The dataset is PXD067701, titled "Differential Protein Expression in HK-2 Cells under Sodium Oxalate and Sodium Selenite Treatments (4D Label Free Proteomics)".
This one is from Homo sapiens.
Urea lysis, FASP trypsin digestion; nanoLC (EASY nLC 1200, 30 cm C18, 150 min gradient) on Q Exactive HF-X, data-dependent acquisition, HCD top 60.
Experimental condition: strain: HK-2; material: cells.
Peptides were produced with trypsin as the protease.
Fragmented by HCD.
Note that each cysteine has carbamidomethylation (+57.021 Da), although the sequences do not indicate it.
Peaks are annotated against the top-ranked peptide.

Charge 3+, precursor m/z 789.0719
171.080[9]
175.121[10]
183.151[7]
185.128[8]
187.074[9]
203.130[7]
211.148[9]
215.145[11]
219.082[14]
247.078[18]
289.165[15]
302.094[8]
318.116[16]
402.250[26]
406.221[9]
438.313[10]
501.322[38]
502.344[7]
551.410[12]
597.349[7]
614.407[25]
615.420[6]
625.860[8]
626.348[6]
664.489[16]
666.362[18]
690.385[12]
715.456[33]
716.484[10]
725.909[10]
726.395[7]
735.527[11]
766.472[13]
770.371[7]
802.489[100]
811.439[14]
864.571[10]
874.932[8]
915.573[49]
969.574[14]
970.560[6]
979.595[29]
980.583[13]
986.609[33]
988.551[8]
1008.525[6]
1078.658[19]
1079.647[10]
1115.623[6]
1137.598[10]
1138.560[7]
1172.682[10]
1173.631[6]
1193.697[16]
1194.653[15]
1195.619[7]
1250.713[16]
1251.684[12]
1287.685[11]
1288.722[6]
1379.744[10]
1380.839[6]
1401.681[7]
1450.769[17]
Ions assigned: 175.121 (y1), 874.932 (y13++)
Best candidate: IENFLPLHYDYLQFAYYR
Reliability: 40%
Other candidates: ASASGSGAQVGGPISSGSSASSVTVTR (10%)
Measured neutral mass: 2364.194 Da